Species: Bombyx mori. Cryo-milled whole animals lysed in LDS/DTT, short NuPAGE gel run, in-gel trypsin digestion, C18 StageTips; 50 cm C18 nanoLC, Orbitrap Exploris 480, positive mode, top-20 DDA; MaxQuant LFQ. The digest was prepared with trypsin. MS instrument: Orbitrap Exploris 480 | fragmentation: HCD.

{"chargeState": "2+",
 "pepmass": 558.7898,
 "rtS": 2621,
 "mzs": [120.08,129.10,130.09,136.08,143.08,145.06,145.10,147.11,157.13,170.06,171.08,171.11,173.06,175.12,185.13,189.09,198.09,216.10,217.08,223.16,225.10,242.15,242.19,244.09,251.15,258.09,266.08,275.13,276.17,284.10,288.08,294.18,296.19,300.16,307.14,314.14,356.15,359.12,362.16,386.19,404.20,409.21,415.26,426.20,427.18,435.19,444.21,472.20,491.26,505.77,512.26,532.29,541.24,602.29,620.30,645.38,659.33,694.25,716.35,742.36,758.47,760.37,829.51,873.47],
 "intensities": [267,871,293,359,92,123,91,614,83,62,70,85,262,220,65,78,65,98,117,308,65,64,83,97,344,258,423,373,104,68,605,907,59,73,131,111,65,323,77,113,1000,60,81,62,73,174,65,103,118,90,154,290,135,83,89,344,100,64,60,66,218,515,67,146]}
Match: DGDALLKPC[Carbamidomethyl]K
Reliability: confident, 99%
Modifications: carbamidomethylation on C9 | Monoisotopic mass: 1115.5645 Da | Error: +0.5 ppm | Matched intensity: 44% | Cleavages seen: 8 of 9 | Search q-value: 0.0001 | Neutral mass: 1115.565 Da
Assignments: {"y1-H2O": 129.10, "y1-NH3": 130.09, "a2": 145.06, "y1": 147.11, "b2": 173.06, "int GDA": 244.09, "b3": 288.08, "int DAL": 300.16, "y2": 307.14, "b4": 359.12, "y3-H2O": 386.19, "y3": 404.20, "y7^2": 415.26, "a5": 444.21, "b5": 472.20, "y4": 532.29, "y5": 645.38, "y6": 758.47}